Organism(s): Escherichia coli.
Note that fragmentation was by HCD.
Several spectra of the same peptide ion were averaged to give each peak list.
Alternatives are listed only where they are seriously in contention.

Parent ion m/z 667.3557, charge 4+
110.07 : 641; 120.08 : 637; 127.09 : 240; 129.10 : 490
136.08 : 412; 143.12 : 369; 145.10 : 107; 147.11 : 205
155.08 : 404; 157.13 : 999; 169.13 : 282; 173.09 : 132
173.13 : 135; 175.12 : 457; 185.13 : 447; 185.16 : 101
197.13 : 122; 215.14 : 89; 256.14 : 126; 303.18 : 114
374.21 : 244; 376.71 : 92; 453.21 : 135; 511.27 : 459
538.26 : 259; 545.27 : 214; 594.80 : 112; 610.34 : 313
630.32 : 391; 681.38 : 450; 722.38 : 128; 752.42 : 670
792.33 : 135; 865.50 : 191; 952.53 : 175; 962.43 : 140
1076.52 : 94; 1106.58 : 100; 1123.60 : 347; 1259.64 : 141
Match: AIISVHTHDDLGLAVGN[Deamidated]SLAAVHAGAR [firm, 99%]
Modifications: deamidation on N17; Elemental formula: C115H188N36O37; Calculated mass: 2665.3936 Da; Matched intensity: 56%; Taxon: Escherichia coli; Order not shown by the fragments: A1-I2, I3-D10, L11-G12, L13-A14, V15-N17, G25-A26
Explained peaks: 175.12 = y1 | 303.18 = y3 | 374.21 = y4 | 511.27 = y5 | 256.14 = y5++ | 610.34 = y6 | 681.38 = y7 | 752.42 = y8 | 376.71 = y8++ | 865.50 = y9 | 952.53 = y10 | 185.13 = b2 | 545.27 = b10++ | 1259.64 = b12 | 630.32 = b12++ | 722.38 = b14++ | 1106.58 = y12-H2O | 157.13 = a2 | 110.07 = Imm-H